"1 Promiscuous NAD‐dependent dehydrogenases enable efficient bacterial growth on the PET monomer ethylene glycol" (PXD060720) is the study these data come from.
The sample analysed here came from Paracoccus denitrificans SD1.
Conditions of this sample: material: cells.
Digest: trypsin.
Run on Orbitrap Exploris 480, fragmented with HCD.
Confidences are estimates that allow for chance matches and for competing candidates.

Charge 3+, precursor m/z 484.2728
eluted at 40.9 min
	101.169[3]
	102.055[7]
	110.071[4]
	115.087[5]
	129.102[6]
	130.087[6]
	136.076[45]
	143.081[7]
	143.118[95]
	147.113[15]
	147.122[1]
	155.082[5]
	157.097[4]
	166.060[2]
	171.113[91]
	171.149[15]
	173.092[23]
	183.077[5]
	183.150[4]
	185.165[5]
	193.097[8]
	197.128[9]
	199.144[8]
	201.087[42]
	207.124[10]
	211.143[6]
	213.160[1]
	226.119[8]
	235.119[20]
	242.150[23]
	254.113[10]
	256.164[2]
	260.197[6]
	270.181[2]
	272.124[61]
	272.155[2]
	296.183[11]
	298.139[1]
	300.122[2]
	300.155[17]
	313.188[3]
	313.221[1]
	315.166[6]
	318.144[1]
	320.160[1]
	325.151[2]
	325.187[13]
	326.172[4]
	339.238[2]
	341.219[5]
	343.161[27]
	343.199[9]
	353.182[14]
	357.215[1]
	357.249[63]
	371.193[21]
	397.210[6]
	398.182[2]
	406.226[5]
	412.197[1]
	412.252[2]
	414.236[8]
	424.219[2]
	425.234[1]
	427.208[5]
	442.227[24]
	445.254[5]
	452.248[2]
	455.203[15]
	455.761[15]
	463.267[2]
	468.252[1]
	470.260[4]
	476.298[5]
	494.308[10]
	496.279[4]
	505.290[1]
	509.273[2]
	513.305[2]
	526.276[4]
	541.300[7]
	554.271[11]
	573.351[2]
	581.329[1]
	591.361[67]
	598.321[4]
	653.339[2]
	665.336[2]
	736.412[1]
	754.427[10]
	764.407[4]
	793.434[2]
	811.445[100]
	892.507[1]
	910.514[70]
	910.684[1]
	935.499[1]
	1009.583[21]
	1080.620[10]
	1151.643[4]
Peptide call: VAEAAVVGYPHPLK
Estimated probability: 0.99
Other candidates: none
Mods: none
Chemical formula: C68H107N17O18
Monoisotopic mass: 1449.7980 Da
Precursor mass error: -1.0 ppm
Explained intensity: 88%
Backbone bonds with an ion: 12 of 13
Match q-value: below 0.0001
Source protein: Acetyl-coenzyme A synthetase (acsA, A1BAR9)
Location: 544-557
Taxon: Paracoccus denitrificans
Explained peaks:
- 811.445: y7
- 143.118: a2
- 171.113: b2
- 910.514: y8
- 591.361: y5
- 357.249: y3
- 272.124: int AEA
- 136.076: Y immonium
- 201.087: int AE
- 343.161: int AEAA
- 442.227: b5
- 173.092: int AE-CO
- 242.150: int AAV
- 371.193: b4
- 1009.583: y9
- 235.119: int PH
- 300.155: b3
- 171.149: int VV-CO
- 147.113: y1
- 455.203: int GYPH
- 455.761: y8++
- 353.182: b4-H2O
- 296.183: y5++
- 254.113: int AEA-H2O
- 754.427: y6
- 494.308: y4
- 207.124: int PH-CO
- 1080.620: y10
- 343.199: a4
- 199.144: int VV
- 414.236: a5
- 102.055: E immonium
- 541.300: b6
- 143.081: int AA
- 129.102: y1-H2O
- 211.143: int PL
- 130.087: y1-NH3
- 260.197: y2
- 476.298: y4-H2O
- 341.219: int AAVV
- 115.087: int AA-CO
- 183.077: int AE-H2O
- 406.226: y7++
- 445.254: int PHPL
- 183.150: int PL-CO
- 110.071: H immonium
- 157.097: int VG
- 424.219: b5-H2O
- 339.238: y3-H2O
- 398.182: int YPH
- 256.164: int VVG
- 513.305: a6
- 270.181: int AVV
- 320.160: int VGY
- 318.144: int GYP
- 505.290: y9++